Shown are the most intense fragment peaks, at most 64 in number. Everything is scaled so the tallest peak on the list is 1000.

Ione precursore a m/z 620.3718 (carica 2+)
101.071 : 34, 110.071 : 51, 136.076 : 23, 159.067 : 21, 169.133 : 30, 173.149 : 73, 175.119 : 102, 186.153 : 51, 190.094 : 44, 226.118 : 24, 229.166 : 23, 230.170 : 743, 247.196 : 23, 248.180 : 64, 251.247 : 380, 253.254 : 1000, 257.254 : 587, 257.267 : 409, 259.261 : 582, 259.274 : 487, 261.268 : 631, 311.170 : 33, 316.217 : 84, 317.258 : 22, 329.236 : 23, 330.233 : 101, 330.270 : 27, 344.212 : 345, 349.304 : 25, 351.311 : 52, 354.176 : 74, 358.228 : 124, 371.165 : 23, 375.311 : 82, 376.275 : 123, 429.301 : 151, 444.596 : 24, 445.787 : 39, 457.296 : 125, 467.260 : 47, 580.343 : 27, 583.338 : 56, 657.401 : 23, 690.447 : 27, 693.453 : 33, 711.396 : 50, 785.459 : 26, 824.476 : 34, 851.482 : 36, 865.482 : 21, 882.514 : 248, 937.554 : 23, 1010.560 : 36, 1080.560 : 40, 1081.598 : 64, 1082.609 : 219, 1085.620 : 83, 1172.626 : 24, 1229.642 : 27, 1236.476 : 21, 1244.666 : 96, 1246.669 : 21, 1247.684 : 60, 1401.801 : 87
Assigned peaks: 175.12 (y1 +R); 657.40 (y5); 785.46 (y6 +Q); 882.51 (y7 +P); 358.23 (b1 +[TMT6plex]-Q); 583.34 (b3 +PQ); 711.40 (b4 +Q); 824.48 (b5 +L); 937.55 (b6 +I); 865.48 (y7-NH3); 330.23 (a1); 101.07 (imm. Q); 230.17 (tag ion)
Leading candidate: [TMT6plex]-QPQQLIQR
How sure: 0.90
Runners-up: -
Modifications: a TMT 6/10/11-plex tag on the N-terminus
Matched intensity: 19%
Cleavages seen: 7 of 7
Protein match: Uncharacterized protein (MGAL_10B019303, A0A8B6C9C6)
Location: 180-187
Species: Mytilus galloprovincialis

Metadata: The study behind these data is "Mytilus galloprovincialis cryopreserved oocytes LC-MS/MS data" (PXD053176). The material is from Mytilus galloprovincialis. Sample details: material: oocytes; multiplexed conditions: seawater control, DMSO 1.5 M, ethylene glycol 1.5 M, each cryoprotectant with flash freezing or monitored slow freezing; fraction: 5. The protein sample was treated with trypsin for digestion. Data were collected on LTQ Orbitrap Elite.